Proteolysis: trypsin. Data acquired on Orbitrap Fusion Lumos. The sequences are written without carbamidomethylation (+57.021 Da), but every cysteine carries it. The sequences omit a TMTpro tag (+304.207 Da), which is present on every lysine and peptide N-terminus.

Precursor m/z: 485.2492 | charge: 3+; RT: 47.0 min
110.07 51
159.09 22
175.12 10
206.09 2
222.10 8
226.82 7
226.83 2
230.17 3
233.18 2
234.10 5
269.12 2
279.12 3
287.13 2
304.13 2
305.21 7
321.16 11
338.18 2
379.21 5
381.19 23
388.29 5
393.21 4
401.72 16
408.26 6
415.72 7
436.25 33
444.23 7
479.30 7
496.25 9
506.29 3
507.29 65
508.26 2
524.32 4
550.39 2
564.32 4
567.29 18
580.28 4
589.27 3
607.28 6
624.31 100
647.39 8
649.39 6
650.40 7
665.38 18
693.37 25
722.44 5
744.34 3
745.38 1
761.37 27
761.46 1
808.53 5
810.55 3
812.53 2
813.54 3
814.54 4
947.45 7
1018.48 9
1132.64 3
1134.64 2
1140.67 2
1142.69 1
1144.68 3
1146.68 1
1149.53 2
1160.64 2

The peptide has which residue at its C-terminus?
That is arginine (R).

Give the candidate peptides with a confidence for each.
MAWHGAGTYR
Confidence in the match: 99%
Close rivals: none

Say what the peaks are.
110.07,imm. H
159.09,imm. W
175.12,y1
287.13,internal GAGT
305.21,tag ion
321.16,y2-NH3
338.18,y2
381.19,y7 2+
408.26,a1
415.72,b4 2+
436.25,b1
444.23,b5 2+
479.30,a2
496.25,y4
507.29,b2
508.26,b7 2+
567.29,y5
607.28,y6-NH3
624.31,y6
665.38,a3
693.37,b3
744.34,y7-NH3
761.37,y7
947.45,y8
1018.48,y9